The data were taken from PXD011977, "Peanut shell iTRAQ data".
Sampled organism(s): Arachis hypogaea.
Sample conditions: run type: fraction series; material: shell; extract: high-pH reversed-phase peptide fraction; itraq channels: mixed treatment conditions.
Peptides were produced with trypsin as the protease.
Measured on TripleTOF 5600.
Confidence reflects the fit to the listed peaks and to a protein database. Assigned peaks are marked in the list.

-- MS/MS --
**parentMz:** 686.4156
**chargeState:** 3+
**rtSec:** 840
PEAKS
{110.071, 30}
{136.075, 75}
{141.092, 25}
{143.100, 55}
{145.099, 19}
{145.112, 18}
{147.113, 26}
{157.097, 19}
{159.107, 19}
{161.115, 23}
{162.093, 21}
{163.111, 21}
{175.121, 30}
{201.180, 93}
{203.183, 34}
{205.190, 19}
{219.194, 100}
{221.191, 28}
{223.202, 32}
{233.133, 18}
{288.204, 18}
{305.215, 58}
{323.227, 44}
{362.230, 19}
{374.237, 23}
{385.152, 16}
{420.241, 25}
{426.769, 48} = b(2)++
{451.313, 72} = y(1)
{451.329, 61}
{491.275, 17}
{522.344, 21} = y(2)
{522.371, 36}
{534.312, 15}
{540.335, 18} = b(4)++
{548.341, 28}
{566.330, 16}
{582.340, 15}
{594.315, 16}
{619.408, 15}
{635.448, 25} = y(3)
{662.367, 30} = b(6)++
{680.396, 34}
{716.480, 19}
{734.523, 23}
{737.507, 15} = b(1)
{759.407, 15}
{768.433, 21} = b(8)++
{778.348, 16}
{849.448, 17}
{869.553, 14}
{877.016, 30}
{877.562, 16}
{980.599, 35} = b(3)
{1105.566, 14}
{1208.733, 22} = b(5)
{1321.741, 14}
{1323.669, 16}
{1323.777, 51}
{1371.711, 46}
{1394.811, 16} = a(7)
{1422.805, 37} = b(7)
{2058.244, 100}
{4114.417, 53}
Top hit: [iTRAQ8plex]-K[iTRAQ8plex]DQVEDVIAK[iTRAQ8plex], 99%
Molecular formula: C70[13C]21H157N22[15N]3O27; Theoretical neutral mass: 2056.2296 Da; Precursor neutral mass: 2056.225 Da